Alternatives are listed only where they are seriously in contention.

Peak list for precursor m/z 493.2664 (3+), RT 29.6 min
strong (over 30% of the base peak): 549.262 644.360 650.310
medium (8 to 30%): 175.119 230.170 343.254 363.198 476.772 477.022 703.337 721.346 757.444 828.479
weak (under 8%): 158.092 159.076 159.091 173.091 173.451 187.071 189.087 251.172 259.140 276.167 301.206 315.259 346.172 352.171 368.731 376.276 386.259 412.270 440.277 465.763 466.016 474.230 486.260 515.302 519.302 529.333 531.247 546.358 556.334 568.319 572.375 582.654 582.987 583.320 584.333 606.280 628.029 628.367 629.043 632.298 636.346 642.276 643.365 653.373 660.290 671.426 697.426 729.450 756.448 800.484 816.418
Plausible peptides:
#1 (+229.16)-LWDLATGESTR | 99%
Mods: a TMT 6/10/11-plex tag on the N-terminus
Molecular formula: C62[13C]4H105N16[15N]O21
Mass error: -0.1 ppm
Matched intensity: 69%
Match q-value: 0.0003
From protein: Small ribosomal subunit protein RACK1y (RACK1B, Q9C4Z6)
Measured neutral mass: 1476.777 Da
Order not fixed by the main ion series: G7-E8
Matched peaks: [(175.119, "y1"), (276.167, "y2"), (363.198, "y3"), (549.262, "y5"), (650.310, "y6"), (721.346, "y7"), (343.254, "b1"), (529.333, "b2"), (644.360, "b3"), (757.444, "b4"), (828.479, "b5"), (158.092, "y1-NH3"), (259.140, "y2-NH3"), (346.172, "y3-NH3"), (474.230, "y4-H2O"), (531.247, "y5-H2O"), (632.298, "y6-H2O"), (703.337, "y7-H2O"), (352.171, "y7-H2O++"), (816.418, "y8-H2O"), (315.259, "a1"), (729.450, "a4"), (800.484, "a5"), (159.076, "int(TG)"), (173.091, "int(AT)"), (187.071, "int(GE)"), (189.087, "int(ST)"), (159.091, "imm(W)"), (230.170, "cleaved tag")]

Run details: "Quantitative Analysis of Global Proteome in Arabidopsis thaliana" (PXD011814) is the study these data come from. The sample was taken from Arabidopsis thaliana. The sample: material: seedling. The digestion used trypsin. The peptide ions were fragmented by HCD; the mass spectrometer was Q Exactive.